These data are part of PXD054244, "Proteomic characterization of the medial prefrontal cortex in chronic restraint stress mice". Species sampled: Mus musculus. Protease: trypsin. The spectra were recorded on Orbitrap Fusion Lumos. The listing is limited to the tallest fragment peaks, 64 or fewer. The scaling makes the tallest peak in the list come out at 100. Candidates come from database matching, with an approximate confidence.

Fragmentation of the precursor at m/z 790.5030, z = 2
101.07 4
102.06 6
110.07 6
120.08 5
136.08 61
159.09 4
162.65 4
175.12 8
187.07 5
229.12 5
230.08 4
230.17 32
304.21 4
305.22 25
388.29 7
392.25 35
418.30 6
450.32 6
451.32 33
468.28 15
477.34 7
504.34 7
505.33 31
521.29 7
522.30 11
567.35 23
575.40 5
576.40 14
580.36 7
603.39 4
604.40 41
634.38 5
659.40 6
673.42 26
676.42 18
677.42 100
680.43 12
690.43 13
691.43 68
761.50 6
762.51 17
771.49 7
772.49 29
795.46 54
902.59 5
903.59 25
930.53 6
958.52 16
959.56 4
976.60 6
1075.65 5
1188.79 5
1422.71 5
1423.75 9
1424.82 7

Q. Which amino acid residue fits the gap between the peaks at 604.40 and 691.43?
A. Gap 87.03: serine (S), residue mass 87.03.

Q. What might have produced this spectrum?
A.
1. (tmtpro)-SLVSVLPEK(tmtpro) 0.99

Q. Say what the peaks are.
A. {"451.32": "y1", "580.36": "y2", "677.42": "y3", "976.60": "y6", "392.25": "b1", "505.33": "b2", "604.40": "b3", "691.43": "b4", "903.59": "b6", "673.42": "b4-H2O", "772.49": "b5-H2O", "477.34": "a2", "576.40": "a3", "102.06": "imm. E", "305.22": "whole tag"}